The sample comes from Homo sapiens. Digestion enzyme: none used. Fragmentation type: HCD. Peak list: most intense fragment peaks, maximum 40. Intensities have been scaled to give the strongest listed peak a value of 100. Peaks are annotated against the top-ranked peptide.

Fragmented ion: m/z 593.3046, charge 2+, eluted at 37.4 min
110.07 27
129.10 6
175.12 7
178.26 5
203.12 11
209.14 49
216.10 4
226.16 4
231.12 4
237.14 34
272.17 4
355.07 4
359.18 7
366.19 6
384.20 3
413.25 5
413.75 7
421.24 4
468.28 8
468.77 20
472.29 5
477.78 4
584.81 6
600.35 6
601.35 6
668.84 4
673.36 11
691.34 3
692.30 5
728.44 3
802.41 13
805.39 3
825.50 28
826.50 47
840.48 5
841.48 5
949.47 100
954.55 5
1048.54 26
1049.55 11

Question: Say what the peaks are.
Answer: imm H at 110.07; y1 at 175.12; a2 at 209.14; b2 at 237.14; b3-H2O at 366.19; b3 at 384.20; y4 at 472.29; y6 at 673.36; y7 at 802.41; y8 at 949.47; y9 at 1048.54

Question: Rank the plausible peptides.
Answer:
- HVFESNPSIR (99%)

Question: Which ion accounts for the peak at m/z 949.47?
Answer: The ion y8 accounts for m/z 949.47: the last 8 residues (FESNPSIR), charge 1+.